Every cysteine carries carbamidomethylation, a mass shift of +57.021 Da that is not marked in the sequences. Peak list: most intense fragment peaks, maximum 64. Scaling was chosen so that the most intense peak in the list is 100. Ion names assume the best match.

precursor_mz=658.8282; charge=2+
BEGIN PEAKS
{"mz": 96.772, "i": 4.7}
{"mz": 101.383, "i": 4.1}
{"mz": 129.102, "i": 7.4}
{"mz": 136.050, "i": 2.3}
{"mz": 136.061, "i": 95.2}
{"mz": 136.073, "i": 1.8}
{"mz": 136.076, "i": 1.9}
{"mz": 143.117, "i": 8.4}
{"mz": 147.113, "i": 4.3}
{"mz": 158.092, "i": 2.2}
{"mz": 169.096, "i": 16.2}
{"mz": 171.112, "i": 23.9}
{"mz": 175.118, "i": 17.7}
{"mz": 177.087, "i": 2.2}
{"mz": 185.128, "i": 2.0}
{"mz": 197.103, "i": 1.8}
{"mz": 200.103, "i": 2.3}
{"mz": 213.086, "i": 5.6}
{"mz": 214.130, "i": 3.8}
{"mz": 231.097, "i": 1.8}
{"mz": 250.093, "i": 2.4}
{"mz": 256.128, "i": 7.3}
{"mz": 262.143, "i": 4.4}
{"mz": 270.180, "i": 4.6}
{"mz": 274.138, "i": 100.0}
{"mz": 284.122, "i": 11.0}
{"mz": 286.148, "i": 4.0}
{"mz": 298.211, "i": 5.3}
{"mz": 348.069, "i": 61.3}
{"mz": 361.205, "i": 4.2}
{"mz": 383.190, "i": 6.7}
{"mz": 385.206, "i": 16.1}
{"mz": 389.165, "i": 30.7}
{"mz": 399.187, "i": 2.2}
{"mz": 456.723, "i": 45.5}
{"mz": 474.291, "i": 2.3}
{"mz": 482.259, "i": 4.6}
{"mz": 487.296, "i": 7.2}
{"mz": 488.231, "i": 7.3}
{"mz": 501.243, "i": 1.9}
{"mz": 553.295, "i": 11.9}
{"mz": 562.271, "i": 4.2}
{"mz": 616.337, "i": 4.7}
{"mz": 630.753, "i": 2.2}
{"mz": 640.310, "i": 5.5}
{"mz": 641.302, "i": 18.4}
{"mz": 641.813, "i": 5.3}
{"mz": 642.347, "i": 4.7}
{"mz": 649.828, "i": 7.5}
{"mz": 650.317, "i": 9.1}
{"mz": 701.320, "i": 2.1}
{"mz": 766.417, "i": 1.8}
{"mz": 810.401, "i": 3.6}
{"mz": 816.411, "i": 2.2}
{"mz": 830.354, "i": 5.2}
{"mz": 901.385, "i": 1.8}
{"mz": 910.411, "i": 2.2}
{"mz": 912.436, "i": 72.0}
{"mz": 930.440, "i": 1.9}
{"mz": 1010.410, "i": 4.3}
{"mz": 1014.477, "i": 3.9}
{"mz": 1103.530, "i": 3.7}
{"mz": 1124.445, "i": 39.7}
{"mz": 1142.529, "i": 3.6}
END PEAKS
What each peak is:
ion	m/z
y1-NH3	158.092
y1	175.118
b2-NH3	197.103
b2	214.130
y2-NH3	286.148
y4	487.296
b5	501.243
y5	616.337
parent-H2O++	649.828
parent-NH3++	650.317
b7	701.320
y7	816.411
b8	830.354
b9	901.385
b10	1014.477
y10	1103.530
b11	1142.529
Top candidate: GRGTEAEEAIQR
Confidence: 0.90
Elemental formula: C52H89N19O21
Monoisotopic mass: 1315.6480 Da
Error: -4.7 ppm
Share of listed intensity explained: 11%
Bond coverage: 7 of 11
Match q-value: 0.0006

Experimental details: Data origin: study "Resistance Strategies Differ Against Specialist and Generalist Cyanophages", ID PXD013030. Sample details: organism: Synechococcus; treatment: cyanophage infection. Enzymatic digestion was performed using trypsin. Setup: Q Exactive, HCD.